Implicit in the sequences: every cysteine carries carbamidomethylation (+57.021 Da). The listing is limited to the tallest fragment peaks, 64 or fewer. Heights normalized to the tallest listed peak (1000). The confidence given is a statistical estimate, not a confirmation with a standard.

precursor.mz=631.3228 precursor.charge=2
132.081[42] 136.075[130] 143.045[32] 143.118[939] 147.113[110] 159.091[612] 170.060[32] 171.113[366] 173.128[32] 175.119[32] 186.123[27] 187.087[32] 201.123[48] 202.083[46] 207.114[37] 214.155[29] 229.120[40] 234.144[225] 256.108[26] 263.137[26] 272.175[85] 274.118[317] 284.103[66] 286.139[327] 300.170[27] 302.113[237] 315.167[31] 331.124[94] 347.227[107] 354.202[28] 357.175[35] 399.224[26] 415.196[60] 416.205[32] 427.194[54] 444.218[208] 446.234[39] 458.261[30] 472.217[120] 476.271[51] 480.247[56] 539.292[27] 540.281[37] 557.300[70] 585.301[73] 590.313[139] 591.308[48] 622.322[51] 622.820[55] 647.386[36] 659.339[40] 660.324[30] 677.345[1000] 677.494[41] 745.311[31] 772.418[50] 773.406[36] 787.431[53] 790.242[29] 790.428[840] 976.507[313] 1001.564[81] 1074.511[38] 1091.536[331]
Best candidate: GLDWLSNELSK
How sure: firm, 99%
Modified residues: none
Explained intensity: 84%
Backbone bonds with an ion: 9 of 10
Taxon: Cricetulus griseus
Residues whose order the peaks leave open: G1-L2
Peak identities: 147.113 y(1); 234.144 y(2); 347.227 y(3); 476.271 y(4); 590.313 y(5); 677.345 y(6); 790.428 y(7); 976.507 y(8); 1091.536 y(9); 171.113 b(2); 286.139 b(3); 472.217 b(4); 585.301 b(5); 458.261 y(4)-18; 659.339 y(6)-18; 660.324 y(6)-17; 772.418 y(7)-18; 773.406 y(7)-17; 480.247 y(8)-17^2; 1074.511 y(9)-17; 143.118 a(2); 622.322 prec-18^2; 173.128 int LS-28; 201.123 int LS; 202.083 int SN; 229.120 int LD; 272.175 int WL-28; 274.118 int DW-28; 300.170 int WL; 302.113 int DW; 315.167 int LSN; 331.124 int SNE; 357.175 int NEL; 415.196 int LDW; 159.091 immonium W; 622.820 prec-18^2 isotope

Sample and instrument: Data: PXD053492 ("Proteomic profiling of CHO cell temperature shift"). Derived from Cricetulus griseus. Experimental condition: strain: CHO-K1 (monoclonal antibody producing); material: cells; medium: SFM-II; treatment: temperature shift to 31 °C. Cleavage enzyme: trypsin. MS instrument: Orbitrap Eclipse | fragmentation: HCD.